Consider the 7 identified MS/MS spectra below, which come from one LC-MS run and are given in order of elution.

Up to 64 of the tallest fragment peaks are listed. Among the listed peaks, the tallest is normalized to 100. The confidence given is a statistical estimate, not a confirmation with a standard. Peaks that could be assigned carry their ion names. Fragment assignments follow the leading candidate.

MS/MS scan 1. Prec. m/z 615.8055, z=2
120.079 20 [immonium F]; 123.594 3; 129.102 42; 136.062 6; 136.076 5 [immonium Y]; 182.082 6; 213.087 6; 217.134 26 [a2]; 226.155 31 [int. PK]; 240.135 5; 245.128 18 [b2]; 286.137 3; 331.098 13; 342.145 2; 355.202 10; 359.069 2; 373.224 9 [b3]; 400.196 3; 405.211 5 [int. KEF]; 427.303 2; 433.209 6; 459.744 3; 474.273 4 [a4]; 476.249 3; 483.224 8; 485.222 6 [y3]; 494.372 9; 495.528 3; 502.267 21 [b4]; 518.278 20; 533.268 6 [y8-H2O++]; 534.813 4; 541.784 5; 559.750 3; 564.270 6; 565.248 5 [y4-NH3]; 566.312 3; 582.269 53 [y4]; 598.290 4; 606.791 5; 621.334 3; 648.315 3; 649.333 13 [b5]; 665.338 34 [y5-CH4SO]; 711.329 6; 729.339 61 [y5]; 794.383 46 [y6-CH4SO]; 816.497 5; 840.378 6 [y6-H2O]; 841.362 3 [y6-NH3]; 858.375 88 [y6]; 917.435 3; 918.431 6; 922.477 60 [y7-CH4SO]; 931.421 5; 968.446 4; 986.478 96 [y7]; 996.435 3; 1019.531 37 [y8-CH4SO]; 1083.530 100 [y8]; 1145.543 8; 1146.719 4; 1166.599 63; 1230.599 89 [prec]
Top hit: FPKEFPYRM[Oxidation] (secure)
Taxon: Homo sapiens

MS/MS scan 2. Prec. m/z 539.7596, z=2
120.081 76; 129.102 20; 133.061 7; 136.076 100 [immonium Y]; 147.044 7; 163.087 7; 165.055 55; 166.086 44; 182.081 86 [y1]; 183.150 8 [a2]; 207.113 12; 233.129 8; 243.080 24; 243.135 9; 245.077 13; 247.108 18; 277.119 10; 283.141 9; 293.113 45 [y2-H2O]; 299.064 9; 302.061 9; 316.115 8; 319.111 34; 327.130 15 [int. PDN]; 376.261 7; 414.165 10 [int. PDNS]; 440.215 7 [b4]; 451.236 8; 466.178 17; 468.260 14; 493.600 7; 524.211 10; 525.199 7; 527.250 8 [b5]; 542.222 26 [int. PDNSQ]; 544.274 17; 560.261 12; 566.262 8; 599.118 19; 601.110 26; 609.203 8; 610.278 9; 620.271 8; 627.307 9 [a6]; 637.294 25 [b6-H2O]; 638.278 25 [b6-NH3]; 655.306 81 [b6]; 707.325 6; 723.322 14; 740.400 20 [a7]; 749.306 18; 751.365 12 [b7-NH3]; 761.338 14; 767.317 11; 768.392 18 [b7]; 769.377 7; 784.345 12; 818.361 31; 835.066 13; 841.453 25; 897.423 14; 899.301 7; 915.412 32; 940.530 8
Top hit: IPDNSQLEY (secure)
Taxon: Homo sapiens

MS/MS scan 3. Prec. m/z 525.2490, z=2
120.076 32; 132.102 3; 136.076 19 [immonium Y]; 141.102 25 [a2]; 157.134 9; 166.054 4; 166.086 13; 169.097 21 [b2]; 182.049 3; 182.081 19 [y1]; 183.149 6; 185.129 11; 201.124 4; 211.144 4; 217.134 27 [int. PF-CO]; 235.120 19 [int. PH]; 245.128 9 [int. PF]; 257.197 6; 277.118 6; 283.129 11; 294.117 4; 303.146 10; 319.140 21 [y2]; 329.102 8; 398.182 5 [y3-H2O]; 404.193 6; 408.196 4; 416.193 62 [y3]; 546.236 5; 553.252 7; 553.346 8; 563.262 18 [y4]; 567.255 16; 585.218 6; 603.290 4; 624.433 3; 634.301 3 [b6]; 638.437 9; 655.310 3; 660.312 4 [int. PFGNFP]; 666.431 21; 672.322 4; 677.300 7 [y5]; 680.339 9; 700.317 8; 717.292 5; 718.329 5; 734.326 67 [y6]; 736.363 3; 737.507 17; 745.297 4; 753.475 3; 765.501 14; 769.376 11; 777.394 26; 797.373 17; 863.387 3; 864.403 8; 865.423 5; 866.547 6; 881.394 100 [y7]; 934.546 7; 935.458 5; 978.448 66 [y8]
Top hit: APFGNFPHY (secure)
Taxon: Homo sapiens

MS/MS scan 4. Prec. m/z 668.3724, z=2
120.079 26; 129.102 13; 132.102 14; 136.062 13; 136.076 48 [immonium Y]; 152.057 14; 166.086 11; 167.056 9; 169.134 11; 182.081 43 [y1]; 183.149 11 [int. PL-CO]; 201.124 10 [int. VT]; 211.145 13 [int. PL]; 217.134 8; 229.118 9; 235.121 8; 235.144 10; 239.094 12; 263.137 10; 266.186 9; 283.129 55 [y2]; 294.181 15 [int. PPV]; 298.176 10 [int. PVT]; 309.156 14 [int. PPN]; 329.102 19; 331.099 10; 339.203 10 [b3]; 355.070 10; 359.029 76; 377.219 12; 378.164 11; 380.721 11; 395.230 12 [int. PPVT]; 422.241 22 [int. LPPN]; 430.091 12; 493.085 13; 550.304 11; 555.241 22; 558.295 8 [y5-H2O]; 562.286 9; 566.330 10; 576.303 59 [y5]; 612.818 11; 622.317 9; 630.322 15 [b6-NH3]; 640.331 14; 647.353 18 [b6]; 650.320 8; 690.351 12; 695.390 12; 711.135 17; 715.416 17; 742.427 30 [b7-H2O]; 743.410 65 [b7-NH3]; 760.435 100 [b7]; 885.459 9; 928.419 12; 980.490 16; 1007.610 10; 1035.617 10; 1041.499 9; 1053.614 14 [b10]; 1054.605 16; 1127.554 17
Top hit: QPLPPNLPPVTY (probable)
Taxon: Homo sapiens

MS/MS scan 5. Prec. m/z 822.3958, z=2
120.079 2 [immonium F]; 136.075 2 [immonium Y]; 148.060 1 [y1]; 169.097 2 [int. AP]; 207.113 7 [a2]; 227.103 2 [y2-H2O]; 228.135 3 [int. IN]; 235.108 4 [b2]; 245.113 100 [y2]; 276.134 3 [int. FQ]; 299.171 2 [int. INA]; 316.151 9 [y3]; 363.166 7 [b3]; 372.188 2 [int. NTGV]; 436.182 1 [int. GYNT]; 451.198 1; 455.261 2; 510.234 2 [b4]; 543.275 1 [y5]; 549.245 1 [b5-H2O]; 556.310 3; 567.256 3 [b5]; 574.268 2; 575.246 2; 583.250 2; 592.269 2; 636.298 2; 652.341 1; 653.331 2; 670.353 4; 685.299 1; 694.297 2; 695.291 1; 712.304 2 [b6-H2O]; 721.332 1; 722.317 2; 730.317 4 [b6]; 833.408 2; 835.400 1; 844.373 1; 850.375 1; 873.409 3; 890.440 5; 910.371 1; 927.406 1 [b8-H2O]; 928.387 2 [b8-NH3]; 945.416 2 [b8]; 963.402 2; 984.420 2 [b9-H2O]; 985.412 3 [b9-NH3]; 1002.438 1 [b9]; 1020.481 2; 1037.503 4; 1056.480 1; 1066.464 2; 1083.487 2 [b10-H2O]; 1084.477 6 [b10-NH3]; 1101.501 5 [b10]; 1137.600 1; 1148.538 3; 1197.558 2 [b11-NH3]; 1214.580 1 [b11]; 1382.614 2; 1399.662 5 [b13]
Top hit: SFQFGYNTGVINAPE (secure)

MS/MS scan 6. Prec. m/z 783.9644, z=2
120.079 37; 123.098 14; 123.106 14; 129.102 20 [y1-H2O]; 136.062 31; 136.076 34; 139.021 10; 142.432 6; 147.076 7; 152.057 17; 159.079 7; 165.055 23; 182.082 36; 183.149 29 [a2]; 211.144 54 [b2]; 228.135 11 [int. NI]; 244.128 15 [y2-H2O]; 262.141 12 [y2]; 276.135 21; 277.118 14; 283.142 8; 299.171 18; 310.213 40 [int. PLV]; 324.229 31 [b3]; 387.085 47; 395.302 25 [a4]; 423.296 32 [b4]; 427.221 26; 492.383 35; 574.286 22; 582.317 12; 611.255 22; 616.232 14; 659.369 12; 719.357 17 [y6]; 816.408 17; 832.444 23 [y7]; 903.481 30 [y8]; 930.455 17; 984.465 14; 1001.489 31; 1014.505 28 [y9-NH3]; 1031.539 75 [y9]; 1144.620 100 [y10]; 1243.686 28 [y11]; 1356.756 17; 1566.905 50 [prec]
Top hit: LPLVIQALTNIEDK (secure)
Taxon: Homo sapiens

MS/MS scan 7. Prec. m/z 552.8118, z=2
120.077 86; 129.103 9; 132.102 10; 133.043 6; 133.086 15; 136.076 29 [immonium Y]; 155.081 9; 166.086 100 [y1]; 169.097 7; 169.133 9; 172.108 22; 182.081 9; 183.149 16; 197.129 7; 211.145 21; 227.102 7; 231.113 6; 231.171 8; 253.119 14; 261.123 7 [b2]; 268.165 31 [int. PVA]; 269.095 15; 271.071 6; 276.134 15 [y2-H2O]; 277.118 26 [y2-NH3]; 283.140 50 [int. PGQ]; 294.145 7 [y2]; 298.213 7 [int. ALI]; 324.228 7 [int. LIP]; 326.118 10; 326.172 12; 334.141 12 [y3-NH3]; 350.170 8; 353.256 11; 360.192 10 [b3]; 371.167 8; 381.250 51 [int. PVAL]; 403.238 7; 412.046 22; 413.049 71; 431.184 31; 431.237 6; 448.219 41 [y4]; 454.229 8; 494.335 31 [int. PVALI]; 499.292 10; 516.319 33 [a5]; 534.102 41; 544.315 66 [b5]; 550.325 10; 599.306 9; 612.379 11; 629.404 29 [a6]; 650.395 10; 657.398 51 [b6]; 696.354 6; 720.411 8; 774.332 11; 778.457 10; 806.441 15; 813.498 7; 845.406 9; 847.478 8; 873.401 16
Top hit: YPVALIPGQF (secure)
Taxon: Homo sapiens

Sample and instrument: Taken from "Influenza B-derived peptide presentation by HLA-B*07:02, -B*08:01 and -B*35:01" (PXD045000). The specimen is from Homo sapiens. Sample details: strain: C1R.B*35:01; material: B-lymphoblastoid cells; genotype: transfected with HLA-B*35:01; treatment: uninfected; extract: HLA class I peptides immunopurified with W6/32 antibody; fraction: pool 3. Protease digestion: not performed. MS/MS acquired on Q Exactive.